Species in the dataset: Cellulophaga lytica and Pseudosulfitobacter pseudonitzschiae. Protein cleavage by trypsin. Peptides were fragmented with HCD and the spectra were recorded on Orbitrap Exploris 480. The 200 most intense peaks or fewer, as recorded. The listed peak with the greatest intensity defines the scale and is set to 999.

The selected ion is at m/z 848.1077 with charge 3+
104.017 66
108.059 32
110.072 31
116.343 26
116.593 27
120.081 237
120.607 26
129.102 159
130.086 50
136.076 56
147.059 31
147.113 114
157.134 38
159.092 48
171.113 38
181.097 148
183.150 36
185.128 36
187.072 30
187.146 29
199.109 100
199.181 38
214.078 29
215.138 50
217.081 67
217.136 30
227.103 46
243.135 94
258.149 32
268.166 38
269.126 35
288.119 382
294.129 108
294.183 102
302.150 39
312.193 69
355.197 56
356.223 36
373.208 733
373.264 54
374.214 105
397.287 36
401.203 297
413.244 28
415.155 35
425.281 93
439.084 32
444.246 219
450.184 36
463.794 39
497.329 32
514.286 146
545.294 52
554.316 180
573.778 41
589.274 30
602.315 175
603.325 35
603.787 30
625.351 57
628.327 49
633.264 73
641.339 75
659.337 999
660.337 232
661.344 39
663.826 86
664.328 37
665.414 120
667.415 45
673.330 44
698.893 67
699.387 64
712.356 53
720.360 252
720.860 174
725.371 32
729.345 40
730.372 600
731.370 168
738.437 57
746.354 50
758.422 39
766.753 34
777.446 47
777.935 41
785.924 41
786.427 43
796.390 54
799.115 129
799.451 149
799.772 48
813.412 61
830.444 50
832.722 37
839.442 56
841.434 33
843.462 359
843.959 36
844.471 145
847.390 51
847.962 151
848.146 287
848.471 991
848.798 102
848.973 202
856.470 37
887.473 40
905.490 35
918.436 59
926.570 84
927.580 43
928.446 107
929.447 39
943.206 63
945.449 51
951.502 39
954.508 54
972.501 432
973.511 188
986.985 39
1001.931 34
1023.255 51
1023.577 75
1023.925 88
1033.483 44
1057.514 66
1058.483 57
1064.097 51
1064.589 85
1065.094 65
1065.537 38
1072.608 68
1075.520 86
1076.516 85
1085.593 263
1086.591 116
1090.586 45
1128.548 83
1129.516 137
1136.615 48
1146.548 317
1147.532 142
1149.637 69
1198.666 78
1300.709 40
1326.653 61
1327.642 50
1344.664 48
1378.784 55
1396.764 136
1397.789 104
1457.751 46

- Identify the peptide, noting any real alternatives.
  1) TDAIINNADFAPTLIELAGGTAPEK, very high, 99%

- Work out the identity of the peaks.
  120.081 immonium F
129.102 y(1)-H2O
130.086 y(1)-NH3
147.113 y(1)
157.134 int. AI-CO
171.113 int. PT-CO
181.097 int. PT-H2O
185.128 int. AI
187.072 int. DA
187.146 int. TL-CO
199.109 int. PT
215.138 int. TL
217.081 b(2)
227.103 int. PE
243.135 int. IE
258.149 y(2)-H2O
288.119 b(3)
294.183 int. PTL-H2O
312.193 int. PTL
355.197 y(3)-H2O
373.208 y(3)
374.214 y(3) 13C
401.203 b(4)
415.155 int. NNAD
444.246 y(4)
514.286 b(5)
545.294 y(5)
554.316 int. PTLIE
602.315 y(6)
628.327 b(6)
641.339 y(7)-H2O
659.337 y(7)
660.337 y(7) 13C
661.344 y(7) 13C2
698.893 y(14)^2+
712.356 y(8)-H2O
730.372 y(8)
731.370 y(8) 13C
796.390 b(8)-NH3
813.412 b(8)
843.462 y(9)
844.471 y(9) 13C
928.446 b(9)
929.447 b(9) 13C
954.508 y(10)-H2O
972.501 y(10)
973.511 y(10) 13C
1057.514 b(10)-H2O
1058.483 b(10)-NH3
1075.520 b(10)
1076.516 b(10) 13C
1085.593 y(11)
1086.591 y(11) 13C
1128.548 b(11)-H2O
1129.516 b(11)-NH3
1146.548 b(11)
1198.666 y(12)
1326.653 b(13)-H2O
1344.664 b(13)
1378.784 y(14)-H2O
1396.764 y(14)
1457.751 b(14)

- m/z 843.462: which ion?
  m/z 843.462 is labelled y(9), which refers to the last 9 residues (LAGGTAPEK), charge 1+.